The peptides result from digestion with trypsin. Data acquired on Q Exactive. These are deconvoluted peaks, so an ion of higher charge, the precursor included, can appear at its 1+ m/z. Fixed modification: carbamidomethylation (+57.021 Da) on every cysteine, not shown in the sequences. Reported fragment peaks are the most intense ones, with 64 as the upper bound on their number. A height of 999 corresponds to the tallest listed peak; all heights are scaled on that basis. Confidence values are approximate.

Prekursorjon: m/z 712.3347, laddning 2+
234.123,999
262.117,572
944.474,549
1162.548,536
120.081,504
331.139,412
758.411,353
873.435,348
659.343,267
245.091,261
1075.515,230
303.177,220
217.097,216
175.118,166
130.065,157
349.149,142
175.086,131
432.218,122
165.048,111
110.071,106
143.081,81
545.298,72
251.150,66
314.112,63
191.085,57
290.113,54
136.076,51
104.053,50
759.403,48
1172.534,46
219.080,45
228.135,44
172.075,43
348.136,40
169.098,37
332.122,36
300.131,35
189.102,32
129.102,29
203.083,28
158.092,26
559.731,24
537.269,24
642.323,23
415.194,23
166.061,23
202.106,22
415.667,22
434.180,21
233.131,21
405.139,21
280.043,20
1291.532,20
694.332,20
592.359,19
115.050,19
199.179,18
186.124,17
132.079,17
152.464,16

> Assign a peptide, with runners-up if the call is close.
NFSMADVNIEGAR
Confidence in the match: 99%

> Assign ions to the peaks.
* 104.053 = immonium M
* 120.081 = immonium F
* 158.092 = y1-NH3
* 175.118 = y1
* 191.085 = int(SM-CO)
* 203.083 = int(MA)
* 219.080 = int(SM)
* 228.135 = int(NI)
* 234.123 = a2
* 245.091 = b2-NH3
* 262.117 = b2
* 290.113 = int(SMA)
* 303.177 = y3
* 331.139 = b3-H2O
* 332.122 = b3-NH3
* 349.149 = b3
* 405.139 = int(SMAD)
* 415.194 = y4-NH3
* 432.218 = y4
* 545.298 = y5
* 642.323 = y6-NH3
* 659.343 = y6
* 758.411 = y7
* 873.435 = y8
* 944.474 = y9
* 1075.515 = y10
* 1162.548 = y11

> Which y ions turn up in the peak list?
y1, y3, y4, y5, y6, y7, y8, y9, y10 and y11.

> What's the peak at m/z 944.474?
For m/z 944.474, the assignment is y9: the last 9 residues (ADVNIEGAR), charge 1+.

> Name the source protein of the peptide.
NAD-dependent epimerase/dehydratase domain-containing protein (DASC09_016780, A0AAV5QHM2, Saccharomycopsis crataegensis), residues 136 to 148.